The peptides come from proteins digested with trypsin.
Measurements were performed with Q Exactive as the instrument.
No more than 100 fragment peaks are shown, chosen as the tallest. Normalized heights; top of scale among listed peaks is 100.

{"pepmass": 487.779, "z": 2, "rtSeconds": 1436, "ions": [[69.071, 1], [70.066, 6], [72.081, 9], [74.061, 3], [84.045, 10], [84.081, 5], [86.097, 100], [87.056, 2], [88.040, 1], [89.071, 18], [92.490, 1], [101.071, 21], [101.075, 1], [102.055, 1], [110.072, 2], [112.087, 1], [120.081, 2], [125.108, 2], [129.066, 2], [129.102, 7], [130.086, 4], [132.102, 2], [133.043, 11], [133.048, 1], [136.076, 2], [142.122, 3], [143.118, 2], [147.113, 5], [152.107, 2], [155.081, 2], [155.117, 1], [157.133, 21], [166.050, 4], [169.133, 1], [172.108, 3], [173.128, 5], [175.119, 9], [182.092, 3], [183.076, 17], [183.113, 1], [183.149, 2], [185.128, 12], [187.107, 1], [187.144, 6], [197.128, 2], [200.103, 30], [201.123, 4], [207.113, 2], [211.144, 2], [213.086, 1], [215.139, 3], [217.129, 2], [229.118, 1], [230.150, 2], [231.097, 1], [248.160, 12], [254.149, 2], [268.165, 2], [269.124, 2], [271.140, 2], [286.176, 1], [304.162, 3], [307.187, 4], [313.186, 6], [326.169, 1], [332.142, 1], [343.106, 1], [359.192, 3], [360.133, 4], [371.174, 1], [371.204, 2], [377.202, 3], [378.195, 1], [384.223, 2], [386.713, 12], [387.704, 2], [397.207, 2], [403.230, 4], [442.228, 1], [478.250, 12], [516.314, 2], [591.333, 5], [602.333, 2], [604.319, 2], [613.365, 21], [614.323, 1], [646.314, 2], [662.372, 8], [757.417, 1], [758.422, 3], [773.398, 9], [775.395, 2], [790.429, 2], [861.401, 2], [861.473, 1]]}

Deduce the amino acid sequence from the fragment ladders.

The precursor m/z of 487.779 at charge 2+ translates to a neutral mass of 973.543 Da.

y series, read from the C-terminus, starting from water plus a proton (19.018):
y1 147.113: +128.095 = K
y2 248.160: +101.047 = T
y3 377.202: +129.042 = E
y4 478.250: +101.048 = T
y5 591.333: +113.083 = L/I
y6 662.372: +71.039 = A
y7 790.429: +128.057 = Q
y8 861.473: +71.044 = A
Delta (MH+ - last y): 113.08 = L/I

Series: b; read from: N-terminus; start: a proton (1.007):
b2 185.128: +184.121 = a gap, perhaps A + L/I
b3 313.186: +128.058 = Q
b4 384.223: +71.037 = A

The match is the peptide LAQAITETK. Its calculated mass is 973.544 Da. The ladders do not distinguish L from I.

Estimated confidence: very strong
Peak assignments:
- immonium T, 74.061
- immonium E-H2O, 84.045
- immonium K-NH3, 84.081
- immonium L/I, 86.097
- immonium Q, 101.071
- immonium E, 102.055
- y1-H2O, 129.102
- y1-NH3, 130.086
- y1, 147.113
- a2, 157.133
- b2, 185.128
- internal IT-CO, 187.144
- internal IT-H2O, 197.128
- internal TE-H2O, 213.086
- internal IT, 215.139
- y2-H2O, 230.150
- internal TE, 231.097
- y2, 248.160
- internal AIT-H2O, 268.165
- internal AQA, 271.140
- internal AIT, 286.176
- b3, 313.186
- internal TET, 332.142
- y3-H2O, 359.192
- y3, 377.202
- b4, 384.223
- y7-H2O(2+), 386.713
- y4, 478.250
- y5, 591.333
- y6, 662.372
- y7-NH3, 773.398
- y7, 790.429
- y8, 861.473
Apparently also in the isolation window: AQC[+57.0215]PIVER (2+), giving y1 175.119, b2 200.103, y2 304.162, b3 360.133, y3 403.230, y4 516.314, y5 613.365